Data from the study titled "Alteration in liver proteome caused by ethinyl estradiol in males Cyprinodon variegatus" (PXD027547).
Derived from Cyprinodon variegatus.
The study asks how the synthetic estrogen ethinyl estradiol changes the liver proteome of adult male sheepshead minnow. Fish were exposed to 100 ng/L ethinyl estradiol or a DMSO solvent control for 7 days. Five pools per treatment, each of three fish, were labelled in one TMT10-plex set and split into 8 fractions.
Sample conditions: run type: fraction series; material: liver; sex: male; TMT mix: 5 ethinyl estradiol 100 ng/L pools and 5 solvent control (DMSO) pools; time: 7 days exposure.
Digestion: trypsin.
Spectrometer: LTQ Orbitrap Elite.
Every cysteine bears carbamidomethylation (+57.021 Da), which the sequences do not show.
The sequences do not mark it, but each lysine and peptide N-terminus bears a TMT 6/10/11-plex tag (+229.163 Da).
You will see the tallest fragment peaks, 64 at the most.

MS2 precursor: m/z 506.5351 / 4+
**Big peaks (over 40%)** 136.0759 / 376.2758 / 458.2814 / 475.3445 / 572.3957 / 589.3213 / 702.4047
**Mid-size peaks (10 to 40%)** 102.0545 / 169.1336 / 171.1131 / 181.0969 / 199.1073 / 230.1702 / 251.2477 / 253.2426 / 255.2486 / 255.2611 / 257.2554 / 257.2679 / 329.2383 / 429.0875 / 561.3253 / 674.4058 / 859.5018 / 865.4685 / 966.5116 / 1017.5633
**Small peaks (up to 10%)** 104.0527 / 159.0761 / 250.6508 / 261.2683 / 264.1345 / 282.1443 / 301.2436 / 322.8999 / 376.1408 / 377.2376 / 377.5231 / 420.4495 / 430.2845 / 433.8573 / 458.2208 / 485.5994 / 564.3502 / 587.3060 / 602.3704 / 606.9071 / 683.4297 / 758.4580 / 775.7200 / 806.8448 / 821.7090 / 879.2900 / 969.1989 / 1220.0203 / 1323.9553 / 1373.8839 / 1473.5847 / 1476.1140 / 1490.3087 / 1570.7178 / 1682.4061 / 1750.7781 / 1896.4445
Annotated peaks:
ion	m/z
y1 +K	376.2758
y2 +V	475.3445
y3 +P	572.3957
y5 +GE	758.4580
y6 +T	859.5018
b1 +V	329.2383
b2 +E	458.2814
b3 +M	589.3213
b4 +I	702.4047
b5 +Y	865.4685
b6 +T	966.5116
y4-H2O	683.4297
a1	301.2436
a2	430.2845
a3	561.3253
a4	674.4058
int(TG)	159.0761
int(TP-CO)	171.1131
int(TP-H2O)	181.0969
int(TP)	199.1073
E immonium	102.0545
M immonium	104.0527
Y immonium	136.0759
tag ion	230.1702
Matches:
#1 VEMIYTPTTGEPVK, probability 99%
Mods: only the fixed ones | Calculated mass: 2022.1113 Da | Precursor mass error: -0.0 ppm | Cleavages seen: 11 of 13 | Source protein: Isocitrate dehydrogenase [NADP] (A0A3Q2C9H4) | Protein positions: 152-165 | Organism: Cyprinodon variegatus | Neutral mass: 2022.111 Da